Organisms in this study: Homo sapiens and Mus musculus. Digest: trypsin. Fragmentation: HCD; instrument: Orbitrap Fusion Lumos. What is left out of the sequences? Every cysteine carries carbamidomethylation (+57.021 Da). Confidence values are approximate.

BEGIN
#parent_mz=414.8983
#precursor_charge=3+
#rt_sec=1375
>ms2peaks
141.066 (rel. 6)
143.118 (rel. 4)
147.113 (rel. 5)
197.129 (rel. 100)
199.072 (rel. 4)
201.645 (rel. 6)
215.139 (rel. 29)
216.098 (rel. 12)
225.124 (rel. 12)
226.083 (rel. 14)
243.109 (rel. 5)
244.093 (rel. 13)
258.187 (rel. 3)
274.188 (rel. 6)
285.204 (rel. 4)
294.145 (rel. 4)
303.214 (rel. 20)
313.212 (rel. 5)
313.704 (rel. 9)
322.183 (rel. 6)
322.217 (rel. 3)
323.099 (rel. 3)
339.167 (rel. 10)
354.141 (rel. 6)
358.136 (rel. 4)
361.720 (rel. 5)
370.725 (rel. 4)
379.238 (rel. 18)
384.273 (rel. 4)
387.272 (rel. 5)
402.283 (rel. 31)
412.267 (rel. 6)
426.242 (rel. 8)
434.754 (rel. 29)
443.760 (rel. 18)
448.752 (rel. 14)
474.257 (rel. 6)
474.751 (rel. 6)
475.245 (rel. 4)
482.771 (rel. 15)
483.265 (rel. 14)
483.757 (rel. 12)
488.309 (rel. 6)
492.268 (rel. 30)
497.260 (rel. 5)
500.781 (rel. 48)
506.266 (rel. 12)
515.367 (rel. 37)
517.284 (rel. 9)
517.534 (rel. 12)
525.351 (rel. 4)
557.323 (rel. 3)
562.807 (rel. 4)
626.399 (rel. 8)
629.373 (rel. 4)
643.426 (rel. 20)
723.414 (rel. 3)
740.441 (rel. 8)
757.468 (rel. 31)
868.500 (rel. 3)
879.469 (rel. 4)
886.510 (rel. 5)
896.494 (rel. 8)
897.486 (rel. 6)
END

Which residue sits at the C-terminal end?
Residue: lysine (K).

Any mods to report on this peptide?
No modifications to list.

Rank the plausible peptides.
ELNENQLVRK
How sure: 99%

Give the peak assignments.
* 500.78 = y8^2+
* 515.37 = y4
* 402.28 = y3
* 757.47 = y6
* 492.27 = y8-17^2+
* 215.14 = a2
* 434.75 = y7-18^2+
* 643.43 = y5
* 303.21 = y2
* 379.24 = y6^2+
* 443.76 = y7^2+
* 226.08 = int. NE-18
* 244.09 = int. NE
* 225.12 = b2-18
* 216.10 = int. NE-28
* 339.17 = b3-18
* 313.70 = y5-17^2+
* 626.40 = y5-17
* 740.44 = y6-17
* 201.65 = y3^2+
* 886.51 = y7
* 147.11 = y1
* 243.11 = int. NQ
* 384.27 = y3-18
* 358.14 = int. NEN
* 285.20 = y2-18
* 370.73 = y6-17^2+
* 322.22 = y5^2+
* 557.32 = y9^2+
* 868.50 = y7-18
* 258.19 = y4^2+

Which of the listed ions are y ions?
y1, y2, y3, y4, y5, y6, y7, y8 and y9.

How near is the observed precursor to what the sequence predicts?
+0.2 ppm, based on a calculated m/z of 414.8982.

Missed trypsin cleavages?
1, namely after R9.